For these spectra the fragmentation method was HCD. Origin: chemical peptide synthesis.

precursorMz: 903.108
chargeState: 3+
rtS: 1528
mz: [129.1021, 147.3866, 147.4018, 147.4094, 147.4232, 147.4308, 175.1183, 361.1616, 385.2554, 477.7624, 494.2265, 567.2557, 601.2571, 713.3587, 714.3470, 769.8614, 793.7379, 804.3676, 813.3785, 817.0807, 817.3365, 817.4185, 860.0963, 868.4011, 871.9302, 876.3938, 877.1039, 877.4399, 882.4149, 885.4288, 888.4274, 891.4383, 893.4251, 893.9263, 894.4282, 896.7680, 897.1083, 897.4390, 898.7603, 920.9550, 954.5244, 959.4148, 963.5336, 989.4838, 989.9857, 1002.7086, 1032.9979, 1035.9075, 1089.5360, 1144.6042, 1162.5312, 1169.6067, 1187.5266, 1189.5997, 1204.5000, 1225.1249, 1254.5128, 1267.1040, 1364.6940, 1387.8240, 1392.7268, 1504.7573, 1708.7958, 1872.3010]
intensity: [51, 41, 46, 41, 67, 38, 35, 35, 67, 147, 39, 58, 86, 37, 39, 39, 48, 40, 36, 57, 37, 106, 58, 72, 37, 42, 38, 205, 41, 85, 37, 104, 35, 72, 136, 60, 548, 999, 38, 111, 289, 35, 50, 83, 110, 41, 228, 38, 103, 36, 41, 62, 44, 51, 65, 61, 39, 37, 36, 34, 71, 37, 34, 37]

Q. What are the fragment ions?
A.
897.4390  parent-NH3³⁺
897.1083  parent-H2O³⁺
954.5244  y8
1032.9979  y19²⁺
877.4399  y16²⁺
477.7624  y8²⁺
920.9550  y17²⁺
989.9857  y18²⁺ 13C
817.4185  y23³⁺ 13C
1089.5360  y20²⁺
989.4838  y18²⁺
868.4011  b17-H2O²⁺
385.2554  y3
1169.6067  y10
1225.1249  y23²⁺
860.0963  y24³⁺
817.0807  y23³⁺
1189.5997  y22²⁺
804.3676  b16-H2O²⁺
769.8614  b15²⁺
1267.1040  b24²⁺
813.3785  b16²⁺
175.1183  y1

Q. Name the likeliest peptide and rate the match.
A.
#1 EEASLLSHSPGTSNQSQPC(cam)SPKPIR (firm)